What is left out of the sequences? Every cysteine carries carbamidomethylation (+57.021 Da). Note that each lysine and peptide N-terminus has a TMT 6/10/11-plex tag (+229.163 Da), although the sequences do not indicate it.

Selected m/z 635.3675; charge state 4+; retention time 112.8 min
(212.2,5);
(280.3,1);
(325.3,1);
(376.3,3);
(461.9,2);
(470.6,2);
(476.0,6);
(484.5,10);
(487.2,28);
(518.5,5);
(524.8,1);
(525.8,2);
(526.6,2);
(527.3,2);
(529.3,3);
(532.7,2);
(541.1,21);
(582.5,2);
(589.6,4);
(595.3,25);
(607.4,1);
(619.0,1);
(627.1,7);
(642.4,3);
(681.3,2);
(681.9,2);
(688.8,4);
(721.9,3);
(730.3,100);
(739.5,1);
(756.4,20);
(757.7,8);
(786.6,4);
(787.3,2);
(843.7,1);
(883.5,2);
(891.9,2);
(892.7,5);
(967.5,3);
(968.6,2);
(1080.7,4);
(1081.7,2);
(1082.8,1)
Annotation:
y1: 376.3
y8^2+: 582.5
y11^2+: 730.3
y11^3+: 487.2
y12^2+: 786.6
y14^2+: 891.9
y14^3+: 595.3
b3: 529.3
b4: 642.4
b5: 756.4
b7: 967.5
b7^2+: 484.5
b8: 1080.7
b8^2+: 541.1
b7 13C: 968.6
b8 13C: 1081.7
Leading candidate: AVELNPNIPVVLHLDHGDK (very strong)
Mods: only the fixed ones
Formula: C109[13C]8H190N28[15N]2O32
Calculated monoisotopic mass: 2537.4372 Da
Error: +1.5 ppm
Explained intensity: 76%
Protein match: fructose-bisphosphate aldolase (FBA, A0SNW9)
Position in protein: 69-87
Taxon: Paratrimastix pyriformis
Neutral mass: 2537.441 Da

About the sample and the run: Sample origin: Paratrimastix pyriformis. Digested with trypsin. Fragmentation: CID; instrument: Orbitrap Fusion. Fragment tolerance: 0.5 m/z.